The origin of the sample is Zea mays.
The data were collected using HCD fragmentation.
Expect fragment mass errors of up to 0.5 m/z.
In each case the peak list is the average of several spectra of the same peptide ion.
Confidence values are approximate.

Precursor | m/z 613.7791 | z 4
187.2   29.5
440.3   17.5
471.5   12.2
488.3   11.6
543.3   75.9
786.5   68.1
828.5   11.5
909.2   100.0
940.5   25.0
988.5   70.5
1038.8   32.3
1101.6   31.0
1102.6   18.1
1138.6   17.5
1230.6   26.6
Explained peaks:
543.3,y5
786.5,y7 +DQ
988.5,y9 +TT
1101.6,y10 +L
1230.6,y11 +E
909.2,y16^2
1038.8,y18^2 +MQ
940.5,b8-NH3
1102.6,y10 13C
Top hit: NVYMQFSSHQELTTDQSSHGR
Match confidence: 0.90
Modifications: none; Order not shown by the fragments: N1-Y3, M4-Q5, F6-Q10, D15-Q16, S17-R21